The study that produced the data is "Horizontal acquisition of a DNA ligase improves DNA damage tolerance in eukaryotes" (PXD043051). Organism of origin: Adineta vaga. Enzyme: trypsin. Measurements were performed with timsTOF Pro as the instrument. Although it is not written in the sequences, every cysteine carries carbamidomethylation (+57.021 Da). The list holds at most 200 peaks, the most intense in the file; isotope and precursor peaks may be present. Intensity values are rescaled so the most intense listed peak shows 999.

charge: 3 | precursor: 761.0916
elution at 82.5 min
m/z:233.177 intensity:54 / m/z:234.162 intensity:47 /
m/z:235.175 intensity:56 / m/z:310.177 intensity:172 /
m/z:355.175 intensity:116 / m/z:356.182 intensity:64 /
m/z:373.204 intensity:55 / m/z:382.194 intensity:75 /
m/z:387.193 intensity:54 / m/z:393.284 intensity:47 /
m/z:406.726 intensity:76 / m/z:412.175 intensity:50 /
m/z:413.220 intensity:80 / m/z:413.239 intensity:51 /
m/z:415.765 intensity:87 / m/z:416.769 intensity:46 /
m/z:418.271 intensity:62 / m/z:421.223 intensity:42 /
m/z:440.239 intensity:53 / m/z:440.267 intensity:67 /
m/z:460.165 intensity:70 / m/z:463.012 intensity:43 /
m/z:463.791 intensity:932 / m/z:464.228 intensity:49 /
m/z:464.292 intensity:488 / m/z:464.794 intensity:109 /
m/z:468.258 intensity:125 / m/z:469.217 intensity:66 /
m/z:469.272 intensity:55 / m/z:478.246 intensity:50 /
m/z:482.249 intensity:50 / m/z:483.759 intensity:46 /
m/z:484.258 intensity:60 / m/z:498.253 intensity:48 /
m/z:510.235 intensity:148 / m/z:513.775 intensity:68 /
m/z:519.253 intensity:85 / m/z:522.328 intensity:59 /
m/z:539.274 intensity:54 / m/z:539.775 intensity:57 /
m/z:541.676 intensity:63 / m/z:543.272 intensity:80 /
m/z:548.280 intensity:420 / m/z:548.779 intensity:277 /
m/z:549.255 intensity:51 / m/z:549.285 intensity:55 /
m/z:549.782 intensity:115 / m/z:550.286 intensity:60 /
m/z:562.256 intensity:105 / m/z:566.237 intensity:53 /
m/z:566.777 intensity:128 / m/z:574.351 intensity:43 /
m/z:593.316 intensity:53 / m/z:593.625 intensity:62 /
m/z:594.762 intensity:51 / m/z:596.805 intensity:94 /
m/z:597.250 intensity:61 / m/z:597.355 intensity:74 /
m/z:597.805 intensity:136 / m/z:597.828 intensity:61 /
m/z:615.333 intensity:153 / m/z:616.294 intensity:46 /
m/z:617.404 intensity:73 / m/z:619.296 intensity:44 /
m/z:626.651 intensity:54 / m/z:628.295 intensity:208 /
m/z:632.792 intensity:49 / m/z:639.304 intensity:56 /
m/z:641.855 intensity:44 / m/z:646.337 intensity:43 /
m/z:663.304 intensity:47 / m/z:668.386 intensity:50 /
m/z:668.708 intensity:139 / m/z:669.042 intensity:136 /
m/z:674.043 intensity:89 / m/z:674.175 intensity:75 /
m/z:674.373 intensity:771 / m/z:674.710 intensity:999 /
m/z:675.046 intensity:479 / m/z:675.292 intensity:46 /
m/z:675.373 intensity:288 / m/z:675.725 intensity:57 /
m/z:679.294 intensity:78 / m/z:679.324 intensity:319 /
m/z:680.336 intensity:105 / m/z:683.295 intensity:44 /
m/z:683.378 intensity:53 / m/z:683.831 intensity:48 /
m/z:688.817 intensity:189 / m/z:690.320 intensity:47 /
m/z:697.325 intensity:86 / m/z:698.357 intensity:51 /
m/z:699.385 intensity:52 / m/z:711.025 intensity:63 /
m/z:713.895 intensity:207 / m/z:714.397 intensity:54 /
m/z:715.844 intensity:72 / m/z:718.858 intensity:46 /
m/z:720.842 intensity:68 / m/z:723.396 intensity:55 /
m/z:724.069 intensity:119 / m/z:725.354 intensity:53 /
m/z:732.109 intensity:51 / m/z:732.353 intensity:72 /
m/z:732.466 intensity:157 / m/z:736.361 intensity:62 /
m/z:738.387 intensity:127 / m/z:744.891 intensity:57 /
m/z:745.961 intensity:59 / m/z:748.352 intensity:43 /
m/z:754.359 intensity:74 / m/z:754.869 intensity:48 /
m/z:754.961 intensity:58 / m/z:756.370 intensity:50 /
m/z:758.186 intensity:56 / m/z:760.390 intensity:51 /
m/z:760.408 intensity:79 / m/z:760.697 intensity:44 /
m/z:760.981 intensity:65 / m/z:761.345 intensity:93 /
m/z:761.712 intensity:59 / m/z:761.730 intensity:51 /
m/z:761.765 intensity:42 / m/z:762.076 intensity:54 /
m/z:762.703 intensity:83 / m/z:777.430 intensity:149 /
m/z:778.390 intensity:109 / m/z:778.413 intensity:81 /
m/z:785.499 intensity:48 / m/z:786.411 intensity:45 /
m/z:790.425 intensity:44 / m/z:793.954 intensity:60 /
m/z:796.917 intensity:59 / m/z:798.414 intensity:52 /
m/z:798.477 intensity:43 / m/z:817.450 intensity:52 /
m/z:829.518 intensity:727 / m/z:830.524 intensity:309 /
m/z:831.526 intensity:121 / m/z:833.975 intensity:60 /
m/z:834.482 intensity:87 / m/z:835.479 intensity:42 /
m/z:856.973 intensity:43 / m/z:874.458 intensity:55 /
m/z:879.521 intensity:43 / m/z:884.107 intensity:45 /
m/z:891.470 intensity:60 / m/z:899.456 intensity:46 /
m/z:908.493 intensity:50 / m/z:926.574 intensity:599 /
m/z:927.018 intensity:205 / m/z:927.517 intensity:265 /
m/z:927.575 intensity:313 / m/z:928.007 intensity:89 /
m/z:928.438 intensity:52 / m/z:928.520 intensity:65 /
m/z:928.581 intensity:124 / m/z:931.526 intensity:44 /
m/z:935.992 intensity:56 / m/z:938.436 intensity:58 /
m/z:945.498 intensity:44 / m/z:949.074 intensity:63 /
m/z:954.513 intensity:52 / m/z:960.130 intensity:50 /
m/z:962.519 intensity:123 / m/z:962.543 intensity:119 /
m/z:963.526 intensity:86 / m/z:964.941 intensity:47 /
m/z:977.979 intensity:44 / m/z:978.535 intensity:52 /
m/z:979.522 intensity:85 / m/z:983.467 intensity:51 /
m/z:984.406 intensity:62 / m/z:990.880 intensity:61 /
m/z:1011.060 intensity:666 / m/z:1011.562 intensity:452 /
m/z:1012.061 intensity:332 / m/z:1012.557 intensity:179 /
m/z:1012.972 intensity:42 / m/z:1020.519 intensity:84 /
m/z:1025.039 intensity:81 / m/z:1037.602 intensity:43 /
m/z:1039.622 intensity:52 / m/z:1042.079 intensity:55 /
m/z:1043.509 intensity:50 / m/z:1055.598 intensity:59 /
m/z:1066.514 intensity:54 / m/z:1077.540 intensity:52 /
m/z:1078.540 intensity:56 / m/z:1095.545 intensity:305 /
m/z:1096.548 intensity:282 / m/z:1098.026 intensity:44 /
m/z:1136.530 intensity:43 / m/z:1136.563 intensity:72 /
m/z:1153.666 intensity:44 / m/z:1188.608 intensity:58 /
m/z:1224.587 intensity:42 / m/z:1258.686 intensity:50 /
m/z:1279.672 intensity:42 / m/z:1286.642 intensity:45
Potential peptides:
#1 LFPAWIKPADSEPPPLLVYK (firm, 99%)
Mods: none
Calculated mass: 2280.2558 Da
Explained intensity: 43%
Cleavages seen: 11 of 19
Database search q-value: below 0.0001
Order not shown by the fragments: K7-E12, P15-L16, L17-V18, Y19-K20
Peak labels:
ion	m/z
y(2)	310.177
int. PAW	355.175
y(8)++	463.791
y(8)++ 13C	464.292
y(8)++ 13C2	464.794
int. PAWI	468.258
y(4)	522.328
int. PADSEP	597.250
b(5)	615.333
int. PPPLLV	617.404
y(18)+++	674.373
y(18)+++ 13C	674.710
y(18)+++ 13C2	675.046
y(19)+++	723.396
y(6)	732.466
y(14)++	777.430
y(7)	829.518
y(7) 13C	830.524
y(7) 13C2	831.526
y(15)++	833.975
y(15)++ 13C	834.482
y(8)	926.574
y(16)++	927.018
y(16)++ 13C	927.517
y(8) 13C	927.575
b(17)-H2O++	928.007
y(17)++	962.543
y(18)++	1011.060
y(18)++ 13C	1011.562
y(18)++ 13C2	1012.061
y(18)++ 13C3	1012.557
y(9)-H2O	1037.602